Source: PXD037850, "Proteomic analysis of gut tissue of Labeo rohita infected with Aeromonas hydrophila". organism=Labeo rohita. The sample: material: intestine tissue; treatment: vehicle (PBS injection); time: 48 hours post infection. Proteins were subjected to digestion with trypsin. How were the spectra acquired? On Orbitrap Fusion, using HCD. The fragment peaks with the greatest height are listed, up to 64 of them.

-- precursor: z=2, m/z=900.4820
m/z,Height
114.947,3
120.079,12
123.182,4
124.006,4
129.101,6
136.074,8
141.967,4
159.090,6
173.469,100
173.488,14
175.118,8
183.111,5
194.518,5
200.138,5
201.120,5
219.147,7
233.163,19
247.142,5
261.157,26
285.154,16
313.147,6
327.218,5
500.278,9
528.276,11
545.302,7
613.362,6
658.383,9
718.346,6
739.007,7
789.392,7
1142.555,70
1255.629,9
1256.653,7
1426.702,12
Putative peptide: IFIGNLPQQAEAEEIK
Confidence: probable
Modifications: none
Elemental formula: C81H130N20O26
Monoisotopic mass: 1798.9465 Da
Precursor error: +1.6 ppm
Measured neutral mass: 1798.949 Da
Annotation:
1142.555 → y(10)
261.157 → b(2)
233.163 → a(2)
285.154 → IGN internal
120.079 → Imm-F
1426.702 → y(13)
528.276 → b(5)-NH3
1255.629 → y(11)
658.383 → b(6)
789.392 → y(7)
545.302 → b(5)
129.101 → y(1)-H2O